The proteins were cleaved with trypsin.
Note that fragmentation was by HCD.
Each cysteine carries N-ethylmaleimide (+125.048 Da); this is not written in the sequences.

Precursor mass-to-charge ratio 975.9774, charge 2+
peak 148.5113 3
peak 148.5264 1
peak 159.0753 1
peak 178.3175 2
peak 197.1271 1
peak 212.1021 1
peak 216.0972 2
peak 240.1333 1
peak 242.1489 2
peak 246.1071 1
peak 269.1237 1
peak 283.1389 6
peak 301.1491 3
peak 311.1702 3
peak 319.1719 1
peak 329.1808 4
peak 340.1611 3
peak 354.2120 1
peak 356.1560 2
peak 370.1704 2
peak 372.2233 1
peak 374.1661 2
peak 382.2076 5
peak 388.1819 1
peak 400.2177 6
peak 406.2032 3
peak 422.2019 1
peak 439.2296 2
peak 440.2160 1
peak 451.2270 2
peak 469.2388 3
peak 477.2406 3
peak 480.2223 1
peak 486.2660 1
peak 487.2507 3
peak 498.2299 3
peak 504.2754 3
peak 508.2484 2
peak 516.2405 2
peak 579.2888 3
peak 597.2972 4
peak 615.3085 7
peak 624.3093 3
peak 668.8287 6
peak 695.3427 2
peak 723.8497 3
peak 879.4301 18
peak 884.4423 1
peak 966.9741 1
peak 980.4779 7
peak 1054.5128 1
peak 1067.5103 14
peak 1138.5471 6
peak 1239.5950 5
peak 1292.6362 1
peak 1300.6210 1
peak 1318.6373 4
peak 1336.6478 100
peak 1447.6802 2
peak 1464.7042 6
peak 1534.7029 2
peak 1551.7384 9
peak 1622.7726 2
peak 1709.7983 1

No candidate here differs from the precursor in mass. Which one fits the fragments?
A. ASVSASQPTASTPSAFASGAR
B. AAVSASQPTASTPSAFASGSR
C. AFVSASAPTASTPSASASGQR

Selected: B, AAVSASQPTASTPSAFASGSR. b and y ions matched: 1 for A, 22 for B and 0 for C.

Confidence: 0.99
Peak assignments: 319.1719 y3+; 406.2032 y4+; 477.2406 y5+; 624.3093 y6+; 695.3427 y7+; 879.4301 y9+; 980.4779 y10+; 1067.5103 y11+; 1138.5471 y12+; 1239.5950 y13+; 1336.6478 y14+; 668.8287 y14++; 1464.7042 y15+; 1551.7384 y16+; 1622.7726 y17+; 1709.7983 y18+; 242.1489 b3+; 329.1808 b4+; 400.2177 b5+; 487.2507 b6+; 615.3085 b7+; 884.4423 b10+; 1318.6373 y14-H2O+; 1447.6802 y15-NH3+; 723.8497 y15-H2O++; 1534.7029 y16-NH3+; 311.1702 b4-H2O+; 382.2076 b5-H2O+; 469.2388 b6-H2O+; 597.2972 b7-H2O+; 1054.5128 b12-H2O+; 372.2233 a5+; 966.9741 p-H2O++; 159.0753 internal SA; 216.0972 internal SQ; 246.1071 internal SAS; 374.1661 internal SASQ